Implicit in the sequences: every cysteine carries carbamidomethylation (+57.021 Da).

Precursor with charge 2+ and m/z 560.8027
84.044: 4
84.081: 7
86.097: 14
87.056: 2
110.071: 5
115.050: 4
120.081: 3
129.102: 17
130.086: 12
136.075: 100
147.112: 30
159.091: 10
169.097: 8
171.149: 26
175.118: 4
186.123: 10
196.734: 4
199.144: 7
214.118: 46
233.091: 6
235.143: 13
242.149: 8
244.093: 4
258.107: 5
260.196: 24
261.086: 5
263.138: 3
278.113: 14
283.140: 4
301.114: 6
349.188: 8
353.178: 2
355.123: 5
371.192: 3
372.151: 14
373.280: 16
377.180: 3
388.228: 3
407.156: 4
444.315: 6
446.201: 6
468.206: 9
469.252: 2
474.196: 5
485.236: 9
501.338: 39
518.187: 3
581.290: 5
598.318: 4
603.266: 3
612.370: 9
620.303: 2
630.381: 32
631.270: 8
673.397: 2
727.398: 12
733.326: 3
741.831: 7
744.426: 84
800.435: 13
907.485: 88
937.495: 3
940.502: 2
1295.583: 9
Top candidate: GGVYNEGALLK (confidence 99%)
Molecular formula: C50H81N13O16 | Calculated mass: 1119.5924 Da | Error: -1.4 ppm | Explained intensity: 78% | Backbone bonds with an ion: 9 of 10 | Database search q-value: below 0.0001 | Protein's organism: Sordaria macrospora | Stretches of unproven order: none
Fragment assignments:
84.044: 4 immonium E-H2O
84.081: 7 immonium K-NH3
86.097: 14 immonium L/I
87.056: 2 a2
110.071: 5 none
115.050: 4 b2
120.081: 3 none
129.102: 17 y1-H2O
130.086: 12 y1-NH3
136.075: 100 immonium Y
147.112: 30 y1
159.091: 10 none
169.097: 8 none
171.149: 26 none
175.118: 4 none
186.123: 10 a3
196.734: 4 none
199.144: 7 none
214.118: 46 b3
233.091: 6 none
235.143: 13 int(VY-CO)
242.149: 8 int(GAL)
244.093: 4 int(NE)
258.107: 5 int(EGA)
260.196: 24 y2
261.086: 5 none
263.138: 3 int(VY)
278.113: 14 int(YN)
283.140: 4 none
301.114: 6 int(NEG)
349.188: 8 a4
353.178: 2 none
355.123: 5 none
371.192: 3 int(EGAL)
372.151: 14 int(NEGA)
373.280: 16 y3
377.180: 3 b4
388.228: 3 none
407.156: 4 int(YNE)
444.315: 6 y4
446.201: 6 none
468.206: 9 none
469.252: 2 none
474.196: 5 b5-NH3
485.236: 9 none
501.338: 39 y5
518.187: 3 none
581.290: 5 none
598.318: 4 none
603.266: 3 none
612.370: 9 y6-H2O
620.303: 2 none
630.381: 32 y6
631.270: 8 none
673.397: 2 none
727.398: 12 y7-NH3
733.326: 3 none
741.831: 7 none
744.426: 84 y7
800.435: 13 none
907.485: 88 y8
937.495: 3 none
940.502: 2 none
1295.583: 9 none

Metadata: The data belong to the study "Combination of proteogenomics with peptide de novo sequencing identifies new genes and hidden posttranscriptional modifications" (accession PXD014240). Taxon: Sordaria macrospora. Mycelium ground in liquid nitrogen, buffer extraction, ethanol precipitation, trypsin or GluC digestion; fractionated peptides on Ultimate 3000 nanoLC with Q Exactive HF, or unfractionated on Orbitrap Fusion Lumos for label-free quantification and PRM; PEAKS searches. Experimental condition: strain: R19027 (wild type); genotype: wild type; genome: PRJNA391581; material: mycelium; time: 7 days; medium: BMM liquid medium; method: trypsin digestion, pH 8. The digest was prepared with trypsin.